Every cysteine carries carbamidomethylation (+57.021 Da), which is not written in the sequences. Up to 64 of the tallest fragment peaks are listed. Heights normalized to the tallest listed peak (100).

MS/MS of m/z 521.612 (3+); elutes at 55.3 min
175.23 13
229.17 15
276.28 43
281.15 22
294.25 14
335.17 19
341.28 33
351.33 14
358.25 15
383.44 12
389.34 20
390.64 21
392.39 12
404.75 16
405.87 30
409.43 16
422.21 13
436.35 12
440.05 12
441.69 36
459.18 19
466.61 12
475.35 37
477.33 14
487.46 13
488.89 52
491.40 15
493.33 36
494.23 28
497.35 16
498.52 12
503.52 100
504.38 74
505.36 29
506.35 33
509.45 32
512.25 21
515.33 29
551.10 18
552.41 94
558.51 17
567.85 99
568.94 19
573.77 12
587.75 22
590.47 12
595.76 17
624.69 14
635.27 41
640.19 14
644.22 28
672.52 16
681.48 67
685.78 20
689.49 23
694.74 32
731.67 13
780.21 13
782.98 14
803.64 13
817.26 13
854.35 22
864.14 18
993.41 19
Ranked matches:
* EWISAPVVEYITR: 0.99
Calculated monoisotopic mass: 1561.8140 Da | Cleavages seen: 9 of 12 | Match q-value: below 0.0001 | Observed mass: 1561.814 Da | Residues whose order the peaks leave open: E1-W2, S4-A5, P6-V7
Annotation: 175.23 is y1, 276.28 is y2, 341.28 is y5(2+), 383.44 is b7-H2O(2+), 389.34 is y3, 392.39 is b7(2+), 441.69 is b8(2+), 488.89 is y8(2+), 506.35 is b9(2+), 552.41 is y4, 567.85 is y10(2+), 624.69 is y11(2+), 681.48 is y5, 694.74 is b12(2+)

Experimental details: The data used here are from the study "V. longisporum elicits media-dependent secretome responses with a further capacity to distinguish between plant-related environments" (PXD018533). The sample was prepared from Verticillium longisporum. Experimental condition: strain: Vl43; material: culture supernatant (exoproteome); medium: simulated xylem medium; time: 4 days in test medium after 4 days pre-culture. Protease: trypsin. Mass spectrometer: LTQ Orbitrap Velos. Fragmentation method: CID. Low-resolution MS/MS; allow 0.5 m/z on fragment masses.